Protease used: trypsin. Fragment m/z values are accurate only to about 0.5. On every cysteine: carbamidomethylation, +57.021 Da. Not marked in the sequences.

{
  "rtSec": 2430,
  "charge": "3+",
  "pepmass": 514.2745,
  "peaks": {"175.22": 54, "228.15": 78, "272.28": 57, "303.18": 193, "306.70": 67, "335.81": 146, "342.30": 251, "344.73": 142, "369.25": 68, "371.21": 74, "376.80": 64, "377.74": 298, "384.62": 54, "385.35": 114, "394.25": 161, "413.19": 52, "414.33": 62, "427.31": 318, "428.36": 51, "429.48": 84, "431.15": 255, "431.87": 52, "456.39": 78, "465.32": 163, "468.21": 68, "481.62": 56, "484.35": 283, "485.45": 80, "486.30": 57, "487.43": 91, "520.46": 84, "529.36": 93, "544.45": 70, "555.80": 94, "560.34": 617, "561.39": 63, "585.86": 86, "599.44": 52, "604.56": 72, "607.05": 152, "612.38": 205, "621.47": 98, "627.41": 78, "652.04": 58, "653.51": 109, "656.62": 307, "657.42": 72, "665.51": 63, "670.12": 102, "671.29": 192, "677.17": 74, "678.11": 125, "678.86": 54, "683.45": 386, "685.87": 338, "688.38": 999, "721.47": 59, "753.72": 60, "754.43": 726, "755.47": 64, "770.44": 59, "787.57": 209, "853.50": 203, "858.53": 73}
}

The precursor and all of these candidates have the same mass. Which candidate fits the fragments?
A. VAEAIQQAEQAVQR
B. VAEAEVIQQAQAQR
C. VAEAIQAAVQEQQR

C: VAEAIQAAVQEQQR. In terms of matched b and y ions, the counts are 11 for A, 8 for B and 22 for C.

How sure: secure, 99%
Fragment ions: 175.22 y1; 272.28 a3; 303.18 y2; 342.30 b7^2; 344.73 y5^2; 371.21 b4; 377.74 b8^2; 394.25 y6^2; 427.31 b9^2; 431.15 y3; 465.32 y8^2; 484.35 b5; 485.45 b5+i; 520.46 y9-H2O^2; 529.36 y9^2; 555.80 b11^2; 560.34 y4; 561.39 y4+i; 585.86 y10^2; 612.38 b6; 621.47 y11^2; 683.45 b7; 685.87 y12^2; 688.38 y5; 721.47 y13^2; 754.43 b8; 755.47 b8+i; 770.44 y6-NH3; 787.57 y6; 853.50 b9; 858.53 y7